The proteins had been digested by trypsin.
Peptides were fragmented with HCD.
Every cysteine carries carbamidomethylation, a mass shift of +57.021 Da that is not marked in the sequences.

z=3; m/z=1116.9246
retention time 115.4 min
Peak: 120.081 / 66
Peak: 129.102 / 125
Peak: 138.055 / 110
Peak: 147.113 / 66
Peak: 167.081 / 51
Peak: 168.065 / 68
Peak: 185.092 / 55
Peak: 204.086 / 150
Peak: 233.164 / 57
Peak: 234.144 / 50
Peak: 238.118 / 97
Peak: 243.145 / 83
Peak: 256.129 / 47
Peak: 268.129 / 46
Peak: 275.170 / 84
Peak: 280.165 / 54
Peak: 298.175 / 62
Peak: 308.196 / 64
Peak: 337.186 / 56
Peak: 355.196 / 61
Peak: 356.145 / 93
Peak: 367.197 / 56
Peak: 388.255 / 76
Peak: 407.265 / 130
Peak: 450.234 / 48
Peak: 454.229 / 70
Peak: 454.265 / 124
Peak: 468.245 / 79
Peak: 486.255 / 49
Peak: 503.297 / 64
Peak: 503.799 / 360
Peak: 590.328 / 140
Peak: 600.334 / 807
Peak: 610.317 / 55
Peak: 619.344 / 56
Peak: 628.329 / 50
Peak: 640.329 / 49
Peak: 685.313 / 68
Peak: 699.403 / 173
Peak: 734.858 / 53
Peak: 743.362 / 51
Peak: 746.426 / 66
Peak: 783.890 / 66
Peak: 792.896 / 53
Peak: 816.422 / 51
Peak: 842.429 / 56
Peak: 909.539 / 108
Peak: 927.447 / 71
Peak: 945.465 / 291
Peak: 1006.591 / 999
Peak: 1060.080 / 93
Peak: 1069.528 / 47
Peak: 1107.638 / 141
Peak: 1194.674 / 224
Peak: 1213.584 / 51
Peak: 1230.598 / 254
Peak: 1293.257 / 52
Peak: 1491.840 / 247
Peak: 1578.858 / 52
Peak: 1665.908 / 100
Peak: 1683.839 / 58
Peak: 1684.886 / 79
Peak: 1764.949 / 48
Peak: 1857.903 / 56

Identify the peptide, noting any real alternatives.
FLNKSPEEPSTPGTVVSSPSISTPPIVPDIQK (confidence 0.99)

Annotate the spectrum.
imm F at 120.08 | y1-H2O at 129.10 | y1 at 147.11 | int. SP-H2O at 167.08 | int. SP at 185.09 | a2 at 233.16 | int. TPG-H2O at 238.12 | int. NK at 243.15 | int. TPG at 256.13 | y2 at 275.17 | int. PSI-H2O at 280.17 | int. PSI at 298.18 | int. PPI at 308.20 | int. PGTV at 355.20 | int. PEE at 356.15 | y3 at 388.26 | int. PPIV at 407.27 | int. PDIQ at 454.23 | int. PGTVV at 454.27 | y4-NH3 at 486.26 | b4 at 503.30 | y9++ at 503.80 | b5 at 590.33 | y5 at 600.33 | int. PPIVPD at 619.34 | y6 at 699.40 | b14++ at 743.36 | y14++ at 746.43 | b15-H2O++ at 783.89 | b15++ at 792.90 | b7 at 816.42 | b16++ at 842.43 | y8 at 909.54 | b8-H2O at 927.45 | b8 at 945.47 | y9 at 1006.59 | y21++ at 1060.08 | b21-NH3++ at 1069.53 | y10 at 1107.64 | y11 at 1194.67 | b11 at 1230.60 | y14 at 1491.84 | y15 at 1578.86 | y16 at 1665.91 | b18 at 1857.90